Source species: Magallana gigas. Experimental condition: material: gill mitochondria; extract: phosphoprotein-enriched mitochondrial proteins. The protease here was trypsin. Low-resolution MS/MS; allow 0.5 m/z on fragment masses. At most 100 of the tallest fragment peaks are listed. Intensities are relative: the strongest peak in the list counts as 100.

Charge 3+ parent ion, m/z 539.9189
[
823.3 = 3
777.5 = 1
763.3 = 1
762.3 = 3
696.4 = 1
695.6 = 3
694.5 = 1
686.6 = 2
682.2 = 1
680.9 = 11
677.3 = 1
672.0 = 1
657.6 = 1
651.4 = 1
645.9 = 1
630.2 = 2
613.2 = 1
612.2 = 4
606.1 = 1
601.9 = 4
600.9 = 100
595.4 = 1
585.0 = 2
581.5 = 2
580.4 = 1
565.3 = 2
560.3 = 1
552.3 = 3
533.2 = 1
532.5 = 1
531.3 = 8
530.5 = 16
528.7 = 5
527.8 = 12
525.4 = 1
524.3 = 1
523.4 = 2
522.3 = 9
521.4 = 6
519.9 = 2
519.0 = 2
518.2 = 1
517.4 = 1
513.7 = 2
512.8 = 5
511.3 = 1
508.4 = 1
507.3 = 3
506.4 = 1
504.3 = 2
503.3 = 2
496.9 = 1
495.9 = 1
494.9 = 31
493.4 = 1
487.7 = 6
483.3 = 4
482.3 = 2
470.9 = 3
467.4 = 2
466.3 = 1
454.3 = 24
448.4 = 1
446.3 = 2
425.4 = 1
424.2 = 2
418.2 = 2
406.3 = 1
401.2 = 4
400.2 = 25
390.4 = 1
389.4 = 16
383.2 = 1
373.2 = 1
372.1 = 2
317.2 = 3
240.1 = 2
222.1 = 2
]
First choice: EQC(+57.02)PDPNPPHLGTR
Probability: 99%
Mods: carbamidomethylation on C3; Explained intensity: 59%; Bond coverage: 5 of 13; Residues whose order the peaks leave open: E1-Q2, P6-N7, P8-R14
Annotated peaks:
y7++	389.4
y9++	494.9
y10++	552.3
y11++	600.9
y12++	680.9
y12+++	454.3
b3	418.2
b5	630.2
b2-H2O	240.1
b3-H2O	400.2
b5-H2O	612.2
b7-H2O	823.3
b3-H2O iso1	401.2
b5-H2O iso1	613.2